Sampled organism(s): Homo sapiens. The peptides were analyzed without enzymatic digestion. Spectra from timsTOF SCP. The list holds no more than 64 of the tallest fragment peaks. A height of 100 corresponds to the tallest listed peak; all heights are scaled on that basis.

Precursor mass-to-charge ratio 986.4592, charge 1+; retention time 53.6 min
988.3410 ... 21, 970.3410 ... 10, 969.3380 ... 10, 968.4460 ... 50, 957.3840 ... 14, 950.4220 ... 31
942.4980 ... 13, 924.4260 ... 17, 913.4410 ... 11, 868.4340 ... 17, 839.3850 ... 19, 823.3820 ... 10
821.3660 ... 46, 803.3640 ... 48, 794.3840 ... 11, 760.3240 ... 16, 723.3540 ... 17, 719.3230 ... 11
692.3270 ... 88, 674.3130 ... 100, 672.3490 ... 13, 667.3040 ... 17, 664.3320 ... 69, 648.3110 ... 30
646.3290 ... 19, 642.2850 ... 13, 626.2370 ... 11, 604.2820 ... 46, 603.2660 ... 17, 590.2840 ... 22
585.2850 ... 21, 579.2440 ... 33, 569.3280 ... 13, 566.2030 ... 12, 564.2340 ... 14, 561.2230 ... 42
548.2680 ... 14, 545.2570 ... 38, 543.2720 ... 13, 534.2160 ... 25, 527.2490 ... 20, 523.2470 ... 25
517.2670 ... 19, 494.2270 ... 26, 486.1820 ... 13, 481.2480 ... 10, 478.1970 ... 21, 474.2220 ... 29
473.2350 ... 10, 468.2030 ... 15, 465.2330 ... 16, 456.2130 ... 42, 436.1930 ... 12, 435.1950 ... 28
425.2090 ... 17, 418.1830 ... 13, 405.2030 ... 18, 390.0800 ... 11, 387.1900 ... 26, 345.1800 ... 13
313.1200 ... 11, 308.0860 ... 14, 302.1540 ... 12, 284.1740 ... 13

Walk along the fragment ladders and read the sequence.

The precursor, m/z 986.4592 with charge state 1+, has neutral mass 985.452 Da.

y series read C-terminus first; origin at water plus a proton (19.018):
y? 465.2330: +446.2152 = a gap, not read here
y? 667.3040: +202.0710 = a gap that may be A + M, or C + V, or D + S (this step gives no order)
y? 839.3850: +172.0810 = a gap that may be A + T (this step gives no order)
Gap from the last y ion to MH+: 147.07 = F

b series, read from the N-terminus, starting from a proton (1.007):
b? 435.1950: +434.1877 = a gap, not read here
b? 579.2440: +144.0490 = a gap that may be G + S (this step gives no order)
b? 692.3270: +113.0830 = L/I
b? 821.3660: +129.0390 = E
Final b -> MH+ less water: 147.08 = F

Between the cleavages of b 435.1950 and y 667.3040, by the precursor mass: 115.03 = D
Between the cleavages of b 435.1950 and y 465.2330, by the precursor mass: 87.04 = S
Between the cleavages of b 579.2440 and y 465.2330, by the precursor mass: 57.01 = G

Result: F<172.0810>DSGLEF, incomplete where a mass is shown. Mass does not tell L from I, so L stands for either.

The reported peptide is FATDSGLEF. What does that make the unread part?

172.0810: AT, 172.085 by calculation
The peptide's calculated mass is 985.439 Da.

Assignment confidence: 98%
Peak labels:
674.3130	b7-H2O
692.3270	b7
664.3320	a7
968.4460	p-H2O
803.3640	b8-H2O
821.3660	b8
561.2230	b6-H2O
579.2440	b6
435.1950	b4
387.1900	int(SGLE)
839.3850	y8
667.3040	y6
465.2330	y4
436.1930	b4 isotope